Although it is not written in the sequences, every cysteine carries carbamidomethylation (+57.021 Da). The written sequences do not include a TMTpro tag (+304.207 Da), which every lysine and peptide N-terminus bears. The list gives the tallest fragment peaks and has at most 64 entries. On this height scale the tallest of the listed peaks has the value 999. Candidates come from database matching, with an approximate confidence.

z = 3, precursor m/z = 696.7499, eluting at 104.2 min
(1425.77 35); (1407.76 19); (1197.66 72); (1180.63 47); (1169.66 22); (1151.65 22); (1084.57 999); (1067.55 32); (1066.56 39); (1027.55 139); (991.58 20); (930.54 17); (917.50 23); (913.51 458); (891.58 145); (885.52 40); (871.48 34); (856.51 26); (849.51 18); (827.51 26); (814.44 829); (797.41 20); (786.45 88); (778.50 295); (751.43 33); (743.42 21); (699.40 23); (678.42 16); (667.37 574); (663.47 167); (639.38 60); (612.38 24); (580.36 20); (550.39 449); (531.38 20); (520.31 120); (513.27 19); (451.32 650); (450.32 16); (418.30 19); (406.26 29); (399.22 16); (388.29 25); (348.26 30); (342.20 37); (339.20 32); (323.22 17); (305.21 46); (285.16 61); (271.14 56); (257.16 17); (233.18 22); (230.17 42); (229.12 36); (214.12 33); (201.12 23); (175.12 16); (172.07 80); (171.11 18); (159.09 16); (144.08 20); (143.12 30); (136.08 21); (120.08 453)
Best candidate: TNFFVNGLLDLVK [almost certain]
Molecular formula: C86[13C]14H160N18[15N]4O25 | Precursor mass error: +0.1 ppm | Intensity explained: 91%
Peak annotations:
451.32,y(1)+
550.39,y(2)+
663.47,y(3)+
778.50,y(4)+
891.58,y(5)+
406.26,b(1)+
520.31,b(2)+
667.37,b(3)+
814.44,b(4)+
913.51,b(5)+
1027.55,b(6)+
1084.57,b(7)+
1197.66,b(8)+
1425.77,b(10)+
797.41,b(4)-NH3+
1066.56,b(7)-H2O+
1067.55,b(7)-NH3+
1180.63,b(8)-NH3+
1407.76,b(10)-H2O+
639.38,a(3)+
786.45,a(4)+
885.52,a(5)+
1169.66,a(8)+
143.12,int. GL-CO
144.08,int. NG-CO
171.11,int. GL
172.07,int. NG
201.12,int. LD-CO
214.12,int. VN
229.12,int. LD
271.14,int. VNG
285.16,int. NGL
342.20,int. LLD
399.22,int. GLLD
120.08,imm F
305.21,intact tag

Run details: The sample derives from Rattus norvegicus. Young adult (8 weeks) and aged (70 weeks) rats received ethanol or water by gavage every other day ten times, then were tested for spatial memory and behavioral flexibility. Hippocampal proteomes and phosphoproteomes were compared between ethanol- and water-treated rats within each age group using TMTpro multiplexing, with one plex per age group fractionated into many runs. Recorded for this sample: material: hippocampus; time: aged (70 weeks old at start); tmt mix: ethanol gavage and water gavage rats; fraction: 23. The protease here was trypsin. MS instrument: Q Exactive HF.